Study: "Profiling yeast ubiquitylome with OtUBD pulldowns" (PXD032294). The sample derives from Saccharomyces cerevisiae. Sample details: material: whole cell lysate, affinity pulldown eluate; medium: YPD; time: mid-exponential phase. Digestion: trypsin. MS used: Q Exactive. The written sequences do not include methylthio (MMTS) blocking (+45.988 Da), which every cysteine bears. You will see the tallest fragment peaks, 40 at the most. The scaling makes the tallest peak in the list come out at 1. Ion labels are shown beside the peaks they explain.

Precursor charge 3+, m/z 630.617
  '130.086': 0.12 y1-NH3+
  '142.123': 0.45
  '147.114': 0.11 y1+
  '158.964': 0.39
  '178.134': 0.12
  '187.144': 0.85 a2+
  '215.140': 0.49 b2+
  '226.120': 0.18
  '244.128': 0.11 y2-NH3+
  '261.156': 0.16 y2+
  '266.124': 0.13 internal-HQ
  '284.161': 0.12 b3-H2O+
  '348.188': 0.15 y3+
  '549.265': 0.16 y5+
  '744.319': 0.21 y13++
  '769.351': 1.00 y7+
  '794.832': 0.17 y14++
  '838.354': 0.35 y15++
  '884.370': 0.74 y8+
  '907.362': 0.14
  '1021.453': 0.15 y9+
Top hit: LTSTHQSNHN(deam)GYSNSNK [98%]
PTMs: deamidation on N10; Chemical formula: C76H116N26O31; Matched intensity: 79%; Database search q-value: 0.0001; Stretches of unproven order: L1-T2, H5-N8, G11-Y12, S13-N14